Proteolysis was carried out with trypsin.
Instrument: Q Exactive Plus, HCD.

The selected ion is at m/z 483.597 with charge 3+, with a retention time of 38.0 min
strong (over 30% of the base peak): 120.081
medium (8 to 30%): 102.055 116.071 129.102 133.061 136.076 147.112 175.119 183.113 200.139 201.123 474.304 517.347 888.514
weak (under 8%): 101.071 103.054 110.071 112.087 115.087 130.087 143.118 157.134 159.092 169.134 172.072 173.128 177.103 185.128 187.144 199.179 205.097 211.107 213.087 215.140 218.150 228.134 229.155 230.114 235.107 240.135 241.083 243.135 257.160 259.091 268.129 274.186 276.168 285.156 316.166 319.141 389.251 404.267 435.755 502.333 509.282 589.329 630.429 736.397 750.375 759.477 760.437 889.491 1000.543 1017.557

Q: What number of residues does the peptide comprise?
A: A total of 12 residues.

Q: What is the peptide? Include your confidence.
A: FGNIEEEIITRK, probability 99%

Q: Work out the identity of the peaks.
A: 120.081 [immonium F], 129.102 [y1-H2O], 102.055 [immonium E], 517.347 [y4], 147.112 [y1], 888.514 [y7], 205.097 [b2], 1017.557 [y8], 404.267 [y3], 630.429 [y5], 319.141 [b3], 177.103 [a2], 759.477 [y6], 130.087 [y1-NH3], 285.156 [GNI internal], 112.087 [immonium R-NH3], 509.282 [y8^2], 435.755 [y7-H2O^2], 1000.543 [y8-NH3]

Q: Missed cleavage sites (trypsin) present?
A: 1, on the C-terminal side of R11.

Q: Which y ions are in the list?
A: y1, y3, y4, y5, y6, y7 and y8.

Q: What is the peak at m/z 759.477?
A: m/z 759.477 is labelled y6, which refers to the last 6 residues (EIITRK), charge 1+.